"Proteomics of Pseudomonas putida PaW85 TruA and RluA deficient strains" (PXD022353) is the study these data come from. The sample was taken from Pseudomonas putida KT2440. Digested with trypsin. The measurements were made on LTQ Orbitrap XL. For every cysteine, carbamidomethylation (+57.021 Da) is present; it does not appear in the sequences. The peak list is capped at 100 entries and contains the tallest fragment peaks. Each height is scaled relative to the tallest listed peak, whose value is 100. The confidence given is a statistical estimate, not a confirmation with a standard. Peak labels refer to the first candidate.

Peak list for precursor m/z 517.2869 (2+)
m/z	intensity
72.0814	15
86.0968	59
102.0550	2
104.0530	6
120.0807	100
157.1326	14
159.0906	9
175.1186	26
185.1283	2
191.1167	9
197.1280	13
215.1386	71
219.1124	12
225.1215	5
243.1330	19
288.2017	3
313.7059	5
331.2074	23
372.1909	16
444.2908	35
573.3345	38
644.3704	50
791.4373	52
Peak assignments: 72.0814 [imm. V]; 86.0968 [imm. L/I]; 102.0550 [a1]; 120.0807 [imm. F]; 175.1186 [y1]; 191.1167 [int(FA-CO)]; 215.1386 [a2]; 219.1124 [int(FA)]; 225.1215 [b2-H2O]; 243.1330 [b2]; 331.2074 [y3]; 372.1909 [b3-H2O]; 444.2908 [y4]; 573.3345 [y5]; 644.3704 [y6]; 791.4373 [y7]
Top candidate: ELFAELGVR - 0.99
Formula: C47H76N12O14
Calculated monoisotopic mass: 1032.5604 Da
Mass error: -1.1 ppm
Matched intensity: 91%
Bond coverage: 6 of 8
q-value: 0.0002
Species: Pseudomonas putida
Measured neutral mass: 1032.559 Da